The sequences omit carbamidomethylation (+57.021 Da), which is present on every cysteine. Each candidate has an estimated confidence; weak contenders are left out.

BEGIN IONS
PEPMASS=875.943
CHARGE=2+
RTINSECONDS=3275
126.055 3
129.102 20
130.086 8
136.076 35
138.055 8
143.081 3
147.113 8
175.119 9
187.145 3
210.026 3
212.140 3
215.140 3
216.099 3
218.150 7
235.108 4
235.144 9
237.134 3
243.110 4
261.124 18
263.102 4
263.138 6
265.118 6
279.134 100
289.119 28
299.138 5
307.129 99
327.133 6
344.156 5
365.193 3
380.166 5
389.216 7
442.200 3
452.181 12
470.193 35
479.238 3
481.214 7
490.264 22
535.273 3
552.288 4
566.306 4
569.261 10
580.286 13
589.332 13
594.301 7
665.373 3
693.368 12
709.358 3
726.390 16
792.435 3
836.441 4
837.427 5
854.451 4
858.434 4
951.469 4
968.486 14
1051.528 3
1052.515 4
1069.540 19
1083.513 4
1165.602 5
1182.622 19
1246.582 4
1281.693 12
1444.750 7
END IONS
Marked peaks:
129.10 → y1-H2O
130.09 → y1-NH3
136.08 → imm. Y
147.11 → y1
187.15 → LT-CO internal
215.14 → LT internal
216.10 → TN internal
218.15 → y2
235.14 → YV-CO internal
237.13 → HV internal
243.11 → NQ internal
263.14 → YV internal
279.13 → a2
289.12 → b2-H2O
299.14 → YY-CO internal
307.13 → b2
327.13 → YY internal
344.16 → TNQ internal
365.19 → QHV internal
380.17 → NQH internal
389.22 → y4
442.20 → a3
452.18 → b3-H2O
470.19 → b3
479.24 → NQHV internal
481.21 → TNQH internal
490.26 → y5
535.27 → y10++
569.26 → b4
589.33 → y6
709.36 → y7-NH3
726.39 → y7
836.44 → y8-H2O
837.43 → y8-NH3
854.45 → y8
951.47 → y9-NH3
968.49 → y9
1051.53 → y10-H2O
1052.52 → y10-NH3
1069.54 → y10
1165.60 → y11-NH3
1182.62 → y11
1281.69 → y12
1444.75 → y13
Matches:
1. [+42.0106]-TYYVLTNQHVTGNAK	fairly high
Mods: acetylation on the N-terminus; Theoretical neutral mass: 1749.8686 Da; Intensity explained: 83%; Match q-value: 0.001; Stretches of unproven order: T1-Y2, G12-N13

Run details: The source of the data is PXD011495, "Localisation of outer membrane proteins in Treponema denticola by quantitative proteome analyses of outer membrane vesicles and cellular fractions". The material is from Treponema denticola ATCC 35405. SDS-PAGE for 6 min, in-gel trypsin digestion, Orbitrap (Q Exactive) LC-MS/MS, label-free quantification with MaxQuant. The sample: strain: ATCC 35405. The digestion used trypsin. The measurements used Q Exactive as the mass spectrometer and HCD for fragmentation.